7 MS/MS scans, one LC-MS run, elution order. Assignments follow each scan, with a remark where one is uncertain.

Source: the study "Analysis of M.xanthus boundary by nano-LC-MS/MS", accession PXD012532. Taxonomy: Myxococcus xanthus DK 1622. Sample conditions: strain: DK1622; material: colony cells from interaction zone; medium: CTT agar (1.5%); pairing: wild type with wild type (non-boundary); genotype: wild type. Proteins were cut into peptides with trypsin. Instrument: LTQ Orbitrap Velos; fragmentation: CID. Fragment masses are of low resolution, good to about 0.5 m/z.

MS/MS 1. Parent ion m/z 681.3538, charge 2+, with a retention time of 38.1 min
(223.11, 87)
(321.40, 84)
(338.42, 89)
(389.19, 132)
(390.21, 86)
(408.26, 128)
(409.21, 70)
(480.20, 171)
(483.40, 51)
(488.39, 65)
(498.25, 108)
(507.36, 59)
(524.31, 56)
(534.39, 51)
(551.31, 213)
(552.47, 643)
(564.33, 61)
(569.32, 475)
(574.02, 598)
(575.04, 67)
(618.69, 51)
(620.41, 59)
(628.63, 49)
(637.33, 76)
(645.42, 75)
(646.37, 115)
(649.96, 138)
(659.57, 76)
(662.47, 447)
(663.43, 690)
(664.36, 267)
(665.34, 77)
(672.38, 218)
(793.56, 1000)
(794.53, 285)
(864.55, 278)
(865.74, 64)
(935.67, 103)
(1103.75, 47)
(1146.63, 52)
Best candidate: EEPAAAPPAAAPAAK
Confidence in the match: 0.90
Cleavages seen: 4 of 14 | From protein: Lipoprotein (MXAN_5315, Q1D1K7) | Stretches of unproven order: P3-A4, P7-K15
Peak identities:
(223.11, 87) "unassigned"
(321.40, 84) "unassigned"
(338.42, 89) "unassigned"
(389.19, 132) "unassigned"
(390.21, 86) "unassigned"
(408.26, 128) "unassigned"
(409.21, 70) "unassigned"
(480.20, 171) "b5-H2O"
(483.40, 51) "unassigned"
(488.39, 65) "unassigned"
(498.25, 108) "b5"
(507.36, 59) "unassigned"
(524.31, 56) "unassigned"
(534.39, 51) "unassigned"
(551.31, 213) "b6-H2O"
(552.47, 643) "y13++"
(564.33, 61) "unassigned"
(569.32, 475) "b6"
(574.02, 598) "unassigned"
(575.04, 67) "unassigned"
(618.69, 51) "unassigned"
(620.41, 59) "unassigned"
(628.63, 49) "unassigned"
(637.33, 76) "unassigned"
(645.42, 75) "unassigned"
(646.37, 115) "unassigned"
(649.96, 138) "unassigned"
(659.57, 76) "unassigned"
(662.47, 447) "unassigned"
(663.43, 690) "unassigned"
(664.36, 267) "unassigned"
(665.34, 77) "unassigned"
(672.38, 218) "parent-H2O++"
(793.56, 1000) "y9"
(794.53, 285) "y9 isotope"
(864.55, 278) "y10"
(865.74, 64) "y10 isotope"
(935.67, 103) "y11"
(1103.75, 47) "y13"
(1146.63, 52) "unassigned"

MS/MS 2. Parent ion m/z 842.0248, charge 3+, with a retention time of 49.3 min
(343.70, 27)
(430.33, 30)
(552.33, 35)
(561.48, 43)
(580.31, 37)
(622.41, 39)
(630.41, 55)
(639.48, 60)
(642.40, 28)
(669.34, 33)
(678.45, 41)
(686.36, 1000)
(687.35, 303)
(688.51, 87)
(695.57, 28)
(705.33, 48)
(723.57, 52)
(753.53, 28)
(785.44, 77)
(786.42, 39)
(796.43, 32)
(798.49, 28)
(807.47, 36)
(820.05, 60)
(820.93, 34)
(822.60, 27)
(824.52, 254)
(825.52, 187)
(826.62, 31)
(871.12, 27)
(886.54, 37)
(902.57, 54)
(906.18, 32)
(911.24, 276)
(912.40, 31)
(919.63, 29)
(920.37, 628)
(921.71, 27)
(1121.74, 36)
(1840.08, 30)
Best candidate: SHTPEQC(+57.02)PALDDDGDTVPNGQDR
Confidence in the match: 0.60
Peak identities:
(343.70, 27) "y6++"
(430.33, 30) "unassigned"
(552.33, 35) "b5"
(561.48, 43) "b10++"
(580.31, 37) "unassigned"
(622.41, 39) "unassigned"
(630.41, 55) "unassigned"
(639.48, 60) "unassigned"
(642.40, 28) "unassigned"
(669.34, 33) "y6-NH3"
(678.45, 41) "unassigned"
(686.36, 1000) "y6"
(687.35, 303) "y6 isotope"
(688.51, 87) "unassigned"
(695.57, 28) "unassigned"
(705.33, 48) "unassigned"
(723.57, 52) "unassigned"
(753.53, 28) "b14-H2O++"
(785.44, 77) "y7"
(786.42, 39) "y7 isotope"
(796.43, 32) "unassigned"
(798.49, 28) "unassigned"
(807.47, 36) "unassigned"
(820.05, 60) "b15++"
(820.93, 34) "unassigned"
(822.60, 27) "unassigned"
(824.52, 254) "unassigned"
(825.52, 187) "unassigned"
(826.62, 31) "unassigned"
(871.12, 27) "unassigned"
(886.54, 37) "y8"
(902.57, 54) "unassigned"
(906.18, 32) "unassigned"
(911.24, 276) "b17-H2O++"
(912.40, 31) "unassigned"
(919.63, 29) "unassigned"
(920.37, 628) "b17++"
(921.71, 27) "unassigned"
(1121.74, 36) "b10"
(1840.08, 30) "unassigned"

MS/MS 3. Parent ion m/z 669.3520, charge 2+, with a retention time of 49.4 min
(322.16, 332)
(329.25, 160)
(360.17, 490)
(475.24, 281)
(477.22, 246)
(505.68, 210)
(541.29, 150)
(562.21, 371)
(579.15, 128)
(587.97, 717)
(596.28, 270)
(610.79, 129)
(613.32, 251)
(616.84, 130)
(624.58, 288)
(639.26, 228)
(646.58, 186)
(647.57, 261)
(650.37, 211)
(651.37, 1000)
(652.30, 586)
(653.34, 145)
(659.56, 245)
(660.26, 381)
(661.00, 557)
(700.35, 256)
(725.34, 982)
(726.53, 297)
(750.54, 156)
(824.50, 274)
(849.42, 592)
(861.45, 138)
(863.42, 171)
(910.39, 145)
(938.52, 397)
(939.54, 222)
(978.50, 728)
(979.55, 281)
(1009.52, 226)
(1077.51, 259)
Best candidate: TNLANVHLDQGR
Confidence in the match: 0.99
Cleavages seen: 7 of 11 | From protein: Social gliding motility protein Tgl (tgl, Q1D7T6) | Stretches of unproven order: T1-N2, H7-L8, Q10-R12
Peak identities:
(322.16, 332) "unassigned"
(329.25, 160) "b3"
(360.17, 490) "y3"
(475.24, 281) "y4"
(477.22, 246) "unassigned"
(505.68, 210) "unassigned"
(541.29, 150) "unassigned"
(562.21, 371) "y10++"
(579.15, 128) "unassigned"
(587.97, 717) "unassigned"
(596.28, 270) "b6-NH3"
(610.79, 129) "unassigned"
(613.32, 251) "b6"
(616.84, 130) "unassigned"
(624.58, 288) "unassigned"
(639.26, 228) "unassigned"
(646.58, 186) "unassigned"
(647.57, 261) "unassigned"
(650.37, 211) "unassigned"
(651.37, 1000) "unassigned"
(652.30, 586) "unassigned"
(653.34, 145) "unassigned"
(659.56, 245) "unassigned"
(660.26, 381) "parent-H2O++"
(661.00, 557) "unassigned"
(700.35, 256) "unassigned"
(725.34, 982) "y6"
(726.53, 297) "y6 isotope"
(750.54, 156) "unassigned"
(824.50, 274) "y7"
(849.42, 592) "unassigned"
(861.45, 138) "unassigned"
(863.42, 171) "b8"
(910.39, 145) "unassigned"
(938.52, 397) "y8"
(939.54, 222) "y8 isotope"
(978.50, 728) "b9"
(979.55, 281) "b9 isotope"
(1009.52, 226) "y9"
(1077.51, 259) "unassigned"

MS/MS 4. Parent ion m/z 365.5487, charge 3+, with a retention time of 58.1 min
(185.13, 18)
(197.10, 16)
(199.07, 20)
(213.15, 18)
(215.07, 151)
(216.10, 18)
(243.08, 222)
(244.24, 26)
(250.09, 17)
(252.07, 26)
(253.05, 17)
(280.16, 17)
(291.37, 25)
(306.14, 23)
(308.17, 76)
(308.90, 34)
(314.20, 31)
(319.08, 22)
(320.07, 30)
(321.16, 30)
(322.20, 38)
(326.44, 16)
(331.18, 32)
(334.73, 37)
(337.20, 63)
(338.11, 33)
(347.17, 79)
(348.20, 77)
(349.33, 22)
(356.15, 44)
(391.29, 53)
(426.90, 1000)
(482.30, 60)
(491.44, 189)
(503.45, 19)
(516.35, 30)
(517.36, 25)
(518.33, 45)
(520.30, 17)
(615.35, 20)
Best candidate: LEALSHIVGR
Confidence in the match: 0.99
Cleavages seen: 6 of 9 | From protein: Glycine--tRNA ligase beta subunit (glyS, Q1D7R9) | Stretches of unproven order: H6-I7, V8-R10
Peak identities:
(185.13, 18) "unassigned"
(197.10, 16) "unassigned"
(199.07, 20) "unassigned"
(213.15, 18) "unassigned"
(215.07, 151) "a2 or y2-NH3"
(216.10, 18) "unassigned"
(243.08, 222) "b2"
(244.24, 26) "unassigned"
(250.09, 17) "unassigned"
(252.07, 26) "unassigned"
(253.05, 17) "unassigned"
(280.16, 17) "unassigned"
(291.37, 25) "y5++"
(306.14, 23) "unassigned"
(308.17, 76) "unassigned"
(308.90, 34) "unassigned"
(314.20, 31) "unassigned"
(319.08, 22) "unassigned"
(320.07, 30) "unassigned"
(321.16, 30) "unassigned"
(322.20, 38) "unassigned"
(326.44, 16) "unassigned"
(331.18, 32) "y3"
(334.73, 37) "y6++"
(337.20, 63) "unassigned"
(338.11, 33) "unassigned"
(347.17, 79) "unassigned"
(348.20, 77) "unassigned"
(349.33, 22) "unassigned"
(356.15, 44) "unassigned"
(391.29, 53) "y7++"
(426.90, 1000) "y8++"
(482.30, 60) "unassigned"
(491.44, 189) "y9++"
(503.45, 19) "unassigned"
(516.35, 30) "unassigned"
(517.36, 25) "unassigned"
(518.33, 45) "unassigned"
(520.30, 17) "unassigned"
(615.35, 20) "unassigned"

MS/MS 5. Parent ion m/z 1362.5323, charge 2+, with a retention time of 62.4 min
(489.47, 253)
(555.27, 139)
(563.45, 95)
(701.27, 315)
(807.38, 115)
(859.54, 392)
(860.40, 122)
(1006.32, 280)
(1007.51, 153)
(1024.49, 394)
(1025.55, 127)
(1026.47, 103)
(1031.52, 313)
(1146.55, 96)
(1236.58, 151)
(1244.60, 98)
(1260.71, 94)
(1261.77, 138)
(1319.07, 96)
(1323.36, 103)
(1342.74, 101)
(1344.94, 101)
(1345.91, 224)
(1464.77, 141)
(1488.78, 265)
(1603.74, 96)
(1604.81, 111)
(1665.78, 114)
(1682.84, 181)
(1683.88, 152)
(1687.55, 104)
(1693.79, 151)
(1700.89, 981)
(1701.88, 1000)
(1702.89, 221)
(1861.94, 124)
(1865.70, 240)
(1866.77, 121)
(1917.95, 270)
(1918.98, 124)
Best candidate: DGFQDEDGC(+57.02)PDLDNDGDGTPDVQDK
Confidence in the match: 0.90
Cleavages seen: 10 of 24 | From protein: OmpA domain protein (MXAN_5194, Q1D1X6) | Stretches of unproven order: D1-D5, E6-D7, G8-C9, L12-D13, G16-D17, G18-D21, V22-K25
Peak identities:
(489.47, 253) "y4"
(555.27, 139) "unassigned"
(563.45, 95) "b5"
(701.27, 315) "unassigned"
(807.38, 115) "b7"
(859.54, 392) "y8"
(860.40, 122) "y8 isotope"
(1006.32, 280) "b9-H2O"
(1007.51, 153) "unassigned"
(1024.49, 394) "b9"
(1025.55, 127) "b9 isotope"
(1026.47, 103) "unassigned"
(1031.52, 313) "y10"
(1146.55, 96) "y11"
(1236.58, 151) "b11"
(1244.60, 98) "unassigned"
(1260.71, 94) "y12"
(1261.77, 138) "unassigned"
(1319.07, 96) "unassigned"
(1323.36, 103) "unassigned"
(1342.74, 101) "unassigned"
(1344.94, 101) "unassigned"
(1345.91, 224) "unassigned"
(1464.77, 141) "b13"
(1488.78, 265) "y14"
(1603.74, 96) "y15"
(1604.81, 111) "y15 isotope"
(1665.78, 114) "a15"
(1682.84, 181) "y16-H2O"
(1683.88, 152) "unassigned"
(1687.55, 104) "unassigned"
(1693.79, 151) "b15"
(1700.89, 981) "y16"
(1701.88, 1000) "y16 isotope"
(1702.89, 221) "unassigned"
(1861.94, 124) "unassigned"
(1865.70, 240) "b17"
(1866.77, 121) "b17 isotope"
(1917.95, 270) "y18"
(1918.98, 124) "y18 isotope"

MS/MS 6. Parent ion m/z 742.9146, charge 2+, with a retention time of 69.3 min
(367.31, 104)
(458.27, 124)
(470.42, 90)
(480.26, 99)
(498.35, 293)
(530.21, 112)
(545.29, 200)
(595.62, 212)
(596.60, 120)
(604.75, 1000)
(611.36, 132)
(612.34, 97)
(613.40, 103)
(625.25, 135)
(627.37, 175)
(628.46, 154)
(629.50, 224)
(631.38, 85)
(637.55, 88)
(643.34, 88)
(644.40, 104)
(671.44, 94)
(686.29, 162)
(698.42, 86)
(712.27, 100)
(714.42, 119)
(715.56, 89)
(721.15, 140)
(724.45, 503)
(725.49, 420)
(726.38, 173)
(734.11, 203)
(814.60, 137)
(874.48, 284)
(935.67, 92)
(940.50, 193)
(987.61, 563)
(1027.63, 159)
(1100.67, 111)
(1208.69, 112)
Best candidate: ELAAIIQDNATAVR
Confidence in the match: 0.90
Cleavages seen: 4 of 13 | From protein: Methyl-accepting chemotaxis protein (MXAN_0878, Q1DDY4) | Stretches of unproven order: E1-A4, Q7-D8, N9-R14
Peak identities:
(367.31, 104) "b4-H2O"
(458.27, 124) "unassigned"
(470.42, 90) "a5"
(480.26, 99) "b5-H2O"
(498.35, 293) "b5"
(530.21, 112) "unassigned"
(545.29, 200) "unassigned"
(595.62, 212) "unassigned"
(596.60, 120) "unassigned"
(604.75, 1000) "unassigned"
(611.36, 132) "b6"
(612.34, 97) "unassigned"
(613.40, 103) "unassigned"
(625.25, 135) "unassigned"
(627.37, 175) "unassigned"
(628.46, 154) "unassigned"
(629.50, 224) "unassigned"
(631.38, 85) "y6"
(637.55, 88) "unassigned"
(643.34, 88) "unassigned"
(644.40, 104) "unassigned"
(671.44, 94) "unassigned"
(686.29, 162) "unassigned"
(698.42, 86) "unassigned"
(712.27, 100) "unassigned"
(714.42, 119) "unassigned"
(715.56, 89) "unassigned"
(721.15, 140) "unassigned"
(724.45, 503) "unassigned"
(725.49, 420) "unassigned"
(726.38, 173) "unassigned"
(734.11, 203) "parent-H2O++"
(814.60, 137) "unassigned"
(874.48, 284) "y8"
(935.67, 92) "unassigned"
(940.50, 193) "unassigned"
(987.61, 563) "y9"
(1027.63, 159) "unassigned"
(1100.67, 111) "y10"
(1208.69, 112) "unassigned"

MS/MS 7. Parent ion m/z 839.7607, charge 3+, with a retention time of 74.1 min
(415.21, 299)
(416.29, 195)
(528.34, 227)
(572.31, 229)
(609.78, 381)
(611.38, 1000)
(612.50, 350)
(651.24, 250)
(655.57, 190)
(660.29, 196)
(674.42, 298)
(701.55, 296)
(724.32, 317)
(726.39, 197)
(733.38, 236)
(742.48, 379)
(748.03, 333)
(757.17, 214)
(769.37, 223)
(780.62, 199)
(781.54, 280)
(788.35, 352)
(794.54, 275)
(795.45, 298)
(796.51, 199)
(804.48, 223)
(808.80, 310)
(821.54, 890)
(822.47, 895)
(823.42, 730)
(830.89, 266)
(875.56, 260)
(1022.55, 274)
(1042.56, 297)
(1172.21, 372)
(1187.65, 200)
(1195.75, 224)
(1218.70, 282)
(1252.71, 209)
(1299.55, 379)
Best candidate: VQTVDASGNAVEQPVFSSEGVGALR
Confidence in the match: 0.90
Cleavages seen: 6 of 24 | From protein: MJ0042 family finger-like domain protein (MXAN_5723, Q1D0G2) | Stretches of unproven order: V1-V11, E12-Q13, P14-V15, S17-E19, G20-L24
Peak identities:
(415.21, 299) "unassigned"
(416.29, 195) "unassigned"
(528.34, 227) "unassigned"
(572.31, 229) "y6"
(609.78, 381) "y12++"
(611.38, 1000) "unassigned"
(612.50, 350) "unassigned"
(651.24, 250) "unassigned"
(655.57, 190) "unassigned"
(660.29, 196) "unassigned"
(674.42, 298) "unassigned"
(701.55, 296) "y7 or b7"
(724.32, 317) "unassigned"
(726.39, 197) "unassigned"
(733.38, 236) "unassigned"
(742.48, 379) "unassigned"
(748.03, 333) "unassigned"
(757.17, 214) "unassigned"
(769.37, 223) "unassigned"
(780.62, 199) "unassigned"
(781.54, 280) "unassigned"
(788.35, 352) "y8 or y15++"
(794.54, 275) "unassigned"
(795.45, 298) "unassigned"
(796.51, 199) "unassigned"
(804.48, 223) "unassigned"
(808.80, 310) "unassigned"
(821.54, 890) "unassigned"
(822.47, 895) "unassigned"
(823.42, 730) "unassigned"
(830.89, 266) "unassigned"
(875.56, 260) "y9"
(1022.55, 274) "y10"
(1042.56, 297) "b11"
(1172.21, 372) "b24++"
(1187.65, 200) "unassigned"
(1195.75, 224) "unassigned"
(1218.70, 282) "y12"
(1252.71, 209) "unassigned"
(1299.55, 379) "b13"